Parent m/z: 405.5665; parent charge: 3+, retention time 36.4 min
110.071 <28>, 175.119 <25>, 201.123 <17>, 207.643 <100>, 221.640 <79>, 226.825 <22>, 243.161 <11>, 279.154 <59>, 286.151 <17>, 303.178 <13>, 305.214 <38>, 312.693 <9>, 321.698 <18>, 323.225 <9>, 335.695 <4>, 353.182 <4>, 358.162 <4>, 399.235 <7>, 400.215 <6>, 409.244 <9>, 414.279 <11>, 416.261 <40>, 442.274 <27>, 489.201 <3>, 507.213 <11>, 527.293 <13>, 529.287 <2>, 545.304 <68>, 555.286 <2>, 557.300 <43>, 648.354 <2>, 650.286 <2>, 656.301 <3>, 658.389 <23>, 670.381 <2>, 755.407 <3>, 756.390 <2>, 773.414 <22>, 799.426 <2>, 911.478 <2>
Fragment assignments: 175.12 is y1 +R | 303.18 is y2 +Q | 416.26 is y3 +L | 545.30 is y4 +E | 658.39 is y5 +I | 773.41 is y6 +D | 442.27 is b1 +(+304.21)-H | 221.64 is b1++ | 557.30 is b2 +D | 279.15 is b2++ | 670.38 is b3 +I | 335.70 is b3++ | 799.43 is b4 +E | 400.22 is b4++ | 286.15 is y2-NH3 | 399.24 is y3-NH3 | 527.29 is y4-H2O | 755.41 is y6-H2O | 756.39 is y6-NH3 | 414.28 is a1 | 358.16 is internal-DIE | 110.07 is imm H | 305.21 is whole tag
Possible sequences:
#1 (+304.21)-HDIELQR: almost certain, 99%
Modifications: a TMTpro tag on the N-terminus
Chemical formula: C46[13C]7H88N14[15N]2O16
Monoisotopic mass: 1213.6740 Da
Precursor error: +3.0 ppm
Intensity explained: 70%
Bond coverage: 6 of 6
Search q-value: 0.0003
Protein match: Zinc protease (Bd3869, Q6MGQ5)
Organism: Bdellovibrio bacteriovorus
Precursor neutral mass: 1213.678 Da

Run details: In terms of species, the sample is from Bdellovibrio bacteriovorus HD100. Proteolytic enzyme: trypsin. The peptides were measured on Orbitrap Fusion Lumos.